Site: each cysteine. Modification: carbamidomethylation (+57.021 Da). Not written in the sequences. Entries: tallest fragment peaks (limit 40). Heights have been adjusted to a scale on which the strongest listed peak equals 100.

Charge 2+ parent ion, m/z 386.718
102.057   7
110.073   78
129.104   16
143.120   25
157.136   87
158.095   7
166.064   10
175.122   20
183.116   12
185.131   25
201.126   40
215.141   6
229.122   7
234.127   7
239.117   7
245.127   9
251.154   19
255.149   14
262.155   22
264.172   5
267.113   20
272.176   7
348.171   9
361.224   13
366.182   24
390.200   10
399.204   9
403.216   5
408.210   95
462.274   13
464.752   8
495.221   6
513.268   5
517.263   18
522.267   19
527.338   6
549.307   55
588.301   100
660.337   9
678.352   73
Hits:
1. AIANMPR, probability 0.90
Formula: C32H57N11O9S; Theoretical neutral mass: 771.4061 Da; Intensity explained: 30%; Cleavages seen: 5 of 6; Observed mass: 771.421 Da; Order not fixed by the main ion series: A1-I2
Annotation: a2 157.14 | y1-NH3 158.10 | y1 175.12 | b2 185.13 | y2-NH3 255.15 | y2 272.18 | y3 403.22 | y4 517.26 | y5 588.30

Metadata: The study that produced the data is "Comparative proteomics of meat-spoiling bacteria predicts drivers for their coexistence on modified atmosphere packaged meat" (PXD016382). Recorded for this sample: material: bacterial cells; medium: meat simulation medium; time: exponential growth phase. Protease for the digest: trypsin. These are HCD spectra acquired on Q Exactive HF-X.